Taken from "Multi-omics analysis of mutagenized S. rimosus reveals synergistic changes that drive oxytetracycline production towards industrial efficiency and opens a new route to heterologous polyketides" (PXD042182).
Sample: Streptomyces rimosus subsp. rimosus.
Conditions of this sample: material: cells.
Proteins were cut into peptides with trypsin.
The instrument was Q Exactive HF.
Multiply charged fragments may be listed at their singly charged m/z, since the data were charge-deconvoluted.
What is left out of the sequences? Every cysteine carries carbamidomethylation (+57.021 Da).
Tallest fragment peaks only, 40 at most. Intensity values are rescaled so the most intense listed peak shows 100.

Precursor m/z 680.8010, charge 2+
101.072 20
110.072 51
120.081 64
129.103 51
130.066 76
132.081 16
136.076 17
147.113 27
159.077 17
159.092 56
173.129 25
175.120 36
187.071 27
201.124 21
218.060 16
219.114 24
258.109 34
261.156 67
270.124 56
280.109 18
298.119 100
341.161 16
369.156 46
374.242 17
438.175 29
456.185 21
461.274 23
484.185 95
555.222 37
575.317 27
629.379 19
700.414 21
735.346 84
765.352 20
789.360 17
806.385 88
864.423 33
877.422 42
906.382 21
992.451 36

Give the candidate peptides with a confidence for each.
- [Gln->pyro-Glu]-QWADAACNSINK: 99%

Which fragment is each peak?
b2 at 298.119, b4 at 484.185, y7 at 806.385, y6 at 735.346, y2 at 261.156, a2 at 270.124, imm(W) at 159.092, y1-H2O at 129.103, b3 at 369.156, y8 at 877.422, b5 at 555.222, y9 at 992.451, internal ADA at 258.109, y1 at 147.113, y5 at 575.317, internal AD at 187.071, internal SI-CO at 173.129, y4 at 461.274, internal SI at 201.124, imm(Q) at 101.072, b2-H2O at 280.109, y3 at 374.242, internal AD-CO at 159.077, y7-NH3 at 789.360, a3 at 341.161

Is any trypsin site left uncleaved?
Zero missed sites.

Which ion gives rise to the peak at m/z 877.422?
The peak at m/z 877.422 comes from y8, that is, the last 8 residues (AACNSINK), charge 1+.

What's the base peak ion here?
At m/z 298.119: b2, corresponding to the first 2 residues (QW), charge 1+.